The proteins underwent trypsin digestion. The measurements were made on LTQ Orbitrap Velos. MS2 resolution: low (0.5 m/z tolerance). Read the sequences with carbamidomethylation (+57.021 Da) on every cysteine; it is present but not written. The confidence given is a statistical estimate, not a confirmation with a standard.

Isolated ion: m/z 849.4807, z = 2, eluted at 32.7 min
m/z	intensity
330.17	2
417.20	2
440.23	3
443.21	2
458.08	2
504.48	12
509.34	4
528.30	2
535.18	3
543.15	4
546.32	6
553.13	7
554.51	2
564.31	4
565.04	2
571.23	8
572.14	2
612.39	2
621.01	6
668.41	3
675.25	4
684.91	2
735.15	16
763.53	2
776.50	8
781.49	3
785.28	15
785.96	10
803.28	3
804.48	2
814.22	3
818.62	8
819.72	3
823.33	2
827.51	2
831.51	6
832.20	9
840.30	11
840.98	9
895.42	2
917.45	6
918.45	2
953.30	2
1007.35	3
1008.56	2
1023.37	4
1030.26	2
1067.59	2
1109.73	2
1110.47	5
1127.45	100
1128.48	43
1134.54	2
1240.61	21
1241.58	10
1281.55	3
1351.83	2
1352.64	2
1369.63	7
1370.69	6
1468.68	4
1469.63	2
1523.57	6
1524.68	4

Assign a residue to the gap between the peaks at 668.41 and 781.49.
For a gap of 113.08, the match is leucine or isoleucine (L/I), with residue mass 113.08.

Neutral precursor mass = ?
It comes to 1696.947 Da, via (m/z − 1.00728) × 2.

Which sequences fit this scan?
KTVELPLNKEEIER
Chance of being right: 99%

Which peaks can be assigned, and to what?
y3 417.20, y4 546.32, y5 675.25, y6 803.28, y7 917.45, y9 1127.45, y9(2+) 564.31, y10 1240.61, y11 1369.63, y12 1468.68, y12(2+) 735.15, b5 571.23, b6 668.41, b7 781.49, b8 895.42, b11 1281.55, y9-NH3 1110.47, y13-H2O(2+) 776.50, b4-H2O 440.23, b5-H2O 553.13, b7-H2O 763.53, b10-H2O 1134.54, y6-H2O or y13(2+) 785.28, prec-H2O(2+) 840.30, b5+i 572.14, y7+i 918.45, y9+i 1128.48, y10+i 1241.58, y11+i 1370.69, y12+i 1469.63

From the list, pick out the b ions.
b5, b6, b7, b8 and b11.

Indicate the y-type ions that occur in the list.
y3, y4, y5, y6, y7, y9, y10, y11 and y12.